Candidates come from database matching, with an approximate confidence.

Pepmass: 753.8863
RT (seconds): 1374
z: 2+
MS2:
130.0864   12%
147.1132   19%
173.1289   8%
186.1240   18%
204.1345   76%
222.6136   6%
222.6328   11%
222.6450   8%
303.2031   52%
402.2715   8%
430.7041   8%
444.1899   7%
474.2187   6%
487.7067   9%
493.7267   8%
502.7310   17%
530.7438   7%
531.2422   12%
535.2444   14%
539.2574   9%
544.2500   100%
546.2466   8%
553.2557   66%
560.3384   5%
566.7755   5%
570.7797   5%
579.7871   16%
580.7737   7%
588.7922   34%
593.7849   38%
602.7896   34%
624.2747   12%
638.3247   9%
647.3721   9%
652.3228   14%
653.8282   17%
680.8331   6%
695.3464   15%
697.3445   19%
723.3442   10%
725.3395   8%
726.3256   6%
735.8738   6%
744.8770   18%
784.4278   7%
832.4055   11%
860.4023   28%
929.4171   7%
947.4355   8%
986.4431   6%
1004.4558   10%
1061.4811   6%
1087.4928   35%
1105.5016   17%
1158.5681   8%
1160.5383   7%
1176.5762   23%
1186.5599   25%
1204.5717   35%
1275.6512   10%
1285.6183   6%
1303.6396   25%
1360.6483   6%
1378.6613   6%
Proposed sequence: LSGGDH(cam)VHSGTVVGK (prob. 0.70) / none of these (prob. 0.30)
Observed mass: 1505.758 Da
Explained peaks: 130.0864 -> y1-NH3, 147.1132 -> y1, 173.1289 -> a2, 186.1240 -> y2-H2O, 204.1345 -> y2, 303.2031 -> y3, 402.2715 -> y4, 430.7041 -> b8++, 474.2187 -> b9++, 493.7267 -> b10-H2O++, 502.7310 -> b10++, 544.2500 -> b11-H2O++, 553.2557 -> b11++, 560.3384 -> y6, 593.7849 -> b12-H2O++, 602.7896 -> b12++, 624.2747 -> b6, 647.3721 -> y7, 652.3228 -> b13++, 653.8282 -> y13++, 680.8331 -> b14++, 695.3464 -> a7, 697.3445 -> y14++, 723.3442 -> b7, 744.8770 -> precursor-H2O++, 784.4278 -> y8, 832.4055 -> a8, 860.4023 -> b8, 929.4171 -> b9-H2O, 947.4355 -> b9, 986.4431 -> b10-H2O, 1004.4558 -> b10, 1087.4928 -> b11-H2O, 1105.5016 -> b11, 1176.5762 -> a12, 1186.5599 -> b12-H2O, 1204.5717 -> b12, 1275.6512 -> a13, 1285.6183 -> b13-H2O, 1303.6396 -> b13

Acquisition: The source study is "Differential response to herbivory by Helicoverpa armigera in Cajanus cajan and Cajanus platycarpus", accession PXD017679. The biological material was derived from Cajanus cajan. Sample details: material: leaf. Enzyme used for proteolysis: trypsin. The peptides were measured on Q Exactive HF.